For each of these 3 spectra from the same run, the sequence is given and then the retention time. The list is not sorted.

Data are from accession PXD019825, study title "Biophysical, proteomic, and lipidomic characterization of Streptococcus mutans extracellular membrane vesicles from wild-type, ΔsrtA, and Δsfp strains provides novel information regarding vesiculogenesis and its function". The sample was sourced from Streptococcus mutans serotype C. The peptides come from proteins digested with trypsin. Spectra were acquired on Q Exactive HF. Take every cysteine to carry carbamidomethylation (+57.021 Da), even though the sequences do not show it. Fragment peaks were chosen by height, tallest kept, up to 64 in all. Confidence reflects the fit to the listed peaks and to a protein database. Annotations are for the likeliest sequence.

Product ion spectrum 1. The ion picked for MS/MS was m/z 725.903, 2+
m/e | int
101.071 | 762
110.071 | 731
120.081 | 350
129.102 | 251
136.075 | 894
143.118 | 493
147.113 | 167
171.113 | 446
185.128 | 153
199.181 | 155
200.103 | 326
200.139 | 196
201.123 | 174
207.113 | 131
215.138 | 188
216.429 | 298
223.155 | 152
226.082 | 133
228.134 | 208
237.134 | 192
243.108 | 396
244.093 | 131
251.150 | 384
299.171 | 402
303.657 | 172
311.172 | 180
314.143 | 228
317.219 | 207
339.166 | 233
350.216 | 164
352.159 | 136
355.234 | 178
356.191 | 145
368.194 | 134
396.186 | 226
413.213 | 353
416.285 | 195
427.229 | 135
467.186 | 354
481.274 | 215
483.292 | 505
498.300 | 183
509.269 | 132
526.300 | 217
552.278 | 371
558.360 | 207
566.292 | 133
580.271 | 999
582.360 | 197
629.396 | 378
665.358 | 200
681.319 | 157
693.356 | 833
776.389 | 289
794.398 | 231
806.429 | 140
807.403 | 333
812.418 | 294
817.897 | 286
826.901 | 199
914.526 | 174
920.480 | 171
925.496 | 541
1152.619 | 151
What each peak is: 483.29 y4; 582.36 y5 +V; 812.42 y7 +DD; 925.50 y8 +L; 1152.62 y10 +NI; 171.11 b2 +VA; 299.17 b3 +Q; 413.21 b4 +N; 526.30 b5 +I; 215.14 y2-H2O; 794.40 y7-H2O; 396.19 b4-NH3; 509.27 b5-NH3; 143.12 a2; 498.30 a5; 314.14 internal AQN; 350.22 internal VHI; 352.16 internal DVH; 356.19 internal QNI; 427.23 internal AQNI; 467.19 internal DDVH; 101.07 imm Q; 110.07 imm H
Peptide: VAQNILDDVHITL - firm
Eluted at 101.7 min

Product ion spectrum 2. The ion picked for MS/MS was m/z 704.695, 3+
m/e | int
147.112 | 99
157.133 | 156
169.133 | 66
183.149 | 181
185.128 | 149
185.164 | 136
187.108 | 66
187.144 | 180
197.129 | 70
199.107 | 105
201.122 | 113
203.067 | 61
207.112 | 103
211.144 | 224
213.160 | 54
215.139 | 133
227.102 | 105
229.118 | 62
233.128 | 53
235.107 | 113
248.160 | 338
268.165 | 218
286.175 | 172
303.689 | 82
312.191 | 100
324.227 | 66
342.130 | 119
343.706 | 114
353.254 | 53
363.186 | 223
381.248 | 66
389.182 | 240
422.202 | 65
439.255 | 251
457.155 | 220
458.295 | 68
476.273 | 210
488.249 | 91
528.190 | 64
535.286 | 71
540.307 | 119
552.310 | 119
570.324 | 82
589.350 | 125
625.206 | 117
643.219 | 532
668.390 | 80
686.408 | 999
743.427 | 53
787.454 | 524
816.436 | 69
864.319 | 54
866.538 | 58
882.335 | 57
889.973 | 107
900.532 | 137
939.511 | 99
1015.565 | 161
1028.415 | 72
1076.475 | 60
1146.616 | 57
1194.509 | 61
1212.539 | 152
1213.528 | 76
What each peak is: 147.11 y1 +K; 248.16 y2 +T; 363.19 y3 +D; 476.27 y4 +I; 589.35 y5 +L; 686.41 y6 +P; 343.71 y6(2+); 787.45 y7 +T; 900.53 y8 +I; 1015.57 y9 +D; 185.13 b2 +AL; 286.18 b3 +T; 570.32 b6 +IGN; 1212.54 b12; 668.39 y6-H2O; 535.29 y10-NH3(2+); 268.17 b3-H2O; 381.25 b4-H2O; 552.31 b6-H2O; 157.13 a2; 183.15 internal PL-CO; 187.14 internal LT-CO; 197.13 internal LT-H2O; 199.11 internal TP; 201.12 internal DI-CO; 211.14 internal PL; 215.14 internal LT; 227.10 internal PE; 229.12 internal DI; 312.19 internal ITP; 324.23 internal PLI; 342.13 internal PED; 439.26 internal PLID; 457.16 internal PEDD; 528.19 internal PEDDA; 643.22 internal PEDDAD
Peptide: ALTIGNPEDDADITPLIDTK - firm
Eluted at 95.0 min

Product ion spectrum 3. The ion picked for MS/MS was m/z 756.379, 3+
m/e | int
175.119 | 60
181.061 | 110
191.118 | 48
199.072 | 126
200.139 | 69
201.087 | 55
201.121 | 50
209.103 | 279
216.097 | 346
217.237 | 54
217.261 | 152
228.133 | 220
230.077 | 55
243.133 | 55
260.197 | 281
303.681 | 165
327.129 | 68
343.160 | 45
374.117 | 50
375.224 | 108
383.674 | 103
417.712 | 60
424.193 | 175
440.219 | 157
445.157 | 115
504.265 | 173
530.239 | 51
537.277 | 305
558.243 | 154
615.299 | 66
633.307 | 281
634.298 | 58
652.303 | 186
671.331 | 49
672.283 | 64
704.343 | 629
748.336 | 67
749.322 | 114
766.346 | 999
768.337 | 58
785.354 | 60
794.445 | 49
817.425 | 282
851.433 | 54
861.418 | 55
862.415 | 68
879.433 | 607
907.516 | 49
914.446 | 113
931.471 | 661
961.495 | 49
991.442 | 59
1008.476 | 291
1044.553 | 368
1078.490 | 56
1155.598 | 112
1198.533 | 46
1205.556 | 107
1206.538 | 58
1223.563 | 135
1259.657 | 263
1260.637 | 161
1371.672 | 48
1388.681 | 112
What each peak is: 260.20 y2 +IK; 375.22 y3 +D; 504.27 y4 +E; 633.31 y5 +E; 704.34 y6 +A; 817.43 y7 +L; 931.47 y8 +N; 1044.55 y9 +L; 1259.66 y11 +SQ; 1388.68 y12 +E; 209.10 b2 +AH; 424.19 b4 +SQ; 537.28 b5 +I; 652.30 b6 +N[Deamidated]; 766.35 b7 +N; 383.67 b7(2+); 879.43 b8 +I; 440.22 b8(2+); 1008.48 b9 +E; 1223.56 b11 +SQ; 615.30 y5-H2O; 914.45 y8-NH3; 1155.60 y10-NH3; 1371.67 y12-NH3; 634.30 b6-H2O; 748.34 b7-H2O; 749.32 b7-NH3; 861.42 b8-H2O; 991.44 b9-NH3; 1205.56 b11-H2O; 1206.54 b11-NH3; 851.43 a8; 200.14 internal NI-CO; 201.09 internal AE; 216.10 internal SQ; 228.13 internal NI; 230.08 internal N[Deamidated]N; 243.13 internal IE; 343.16 internal IN[Deamidated]N; 374.12 internal EED; 445.16 internal AEED
Peptide: AHSQIN[Deamidated]NIESQLNLAEEDIK - good
Eluted at 86.6 min